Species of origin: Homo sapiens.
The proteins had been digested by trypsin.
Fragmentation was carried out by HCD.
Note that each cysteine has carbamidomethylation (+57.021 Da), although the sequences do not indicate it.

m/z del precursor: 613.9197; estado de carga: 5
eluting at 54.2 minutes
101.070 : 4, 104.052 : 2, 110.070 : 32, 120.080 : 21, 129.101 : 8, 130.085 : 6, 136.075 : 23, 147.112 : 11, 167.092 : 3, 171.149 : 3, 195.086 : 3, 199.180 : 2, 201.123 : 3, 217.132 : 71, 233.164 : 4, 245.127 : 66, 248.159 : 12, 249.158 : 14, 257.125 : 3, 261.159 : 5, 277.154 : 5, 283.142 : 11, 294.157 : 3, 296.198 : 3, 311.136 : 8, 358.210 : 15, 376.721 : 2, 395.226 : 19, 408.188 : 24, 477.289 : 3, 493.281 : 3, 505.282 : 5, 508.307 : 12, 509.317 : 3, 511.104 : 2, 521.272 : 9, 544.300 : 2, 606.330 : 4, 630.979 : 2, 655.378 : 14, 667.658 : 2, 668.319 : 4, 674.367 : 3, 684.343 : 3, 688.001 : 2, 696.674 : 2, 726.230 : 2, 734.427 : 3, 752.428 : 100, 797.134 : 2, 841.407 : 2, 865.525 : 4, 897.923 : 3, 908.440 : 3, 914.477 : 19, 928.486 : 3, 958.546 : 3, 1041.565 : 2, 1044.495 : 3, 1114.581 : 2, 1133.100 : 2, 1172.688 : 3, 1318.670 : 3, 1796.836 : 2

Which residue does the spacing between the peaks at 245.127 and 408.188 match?
A difference of 163.061 is observed; it matches tyrosine (Y), residue mass 163.063.

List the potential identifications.
* PFYLYTGRGPSSEAMHVGHLIPFIFTK, probability 0.99

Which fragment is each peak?
* 104.052 = Imm-M
* 110.070 = Imm-H
* 120.080 = Imm-F
* 129.101 = y1-H2O
* 130.085 = y1-NH3
* 136.075 = Imm-Y
* 147.112 = y1
* 167.092 = internal GH-CO
* 195.086 = internal GH
* 217.132 = a2
* 233.164 = internal FI-CO
* 245.127 = b2
* 248.159 = y2
* 249.158 = internal YL-CO
* 261.159 = internal FI
* 277.154 = internal YL
* 283.142 = internal FY-CO
* 294.157 = internal HVG
* 311.136 = internal FY
* 358.210 = internal IPF
* 376.721 = y6++
* 395.226 = y3
* 408.188 = b3
* 493.281 = a4
* 505.282 = internal PFIF
* 508.307 = y4
* 521.272 = b4
* 606.330 = internal PFIFT
* 655.378 = y5
* 684.343 = b5
* 696.674 = b19+++
* 734.427 = y6-H2O
* 752.428 = y6
* 865.525 = y7
* 897.923 = b16++
* 1044.495 = b19++
* 1172.688 = y10

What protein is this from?
Tryptophan--tRNA ligase, cytoplasmic (WARS1, P23381), residues 155 to 181.

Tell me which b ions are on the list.
b2, b3, b4, b5, b16 and b19.

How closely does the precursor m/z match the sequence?
That is an error of -0.4 ppm, since the calculated m/z is 613.9199.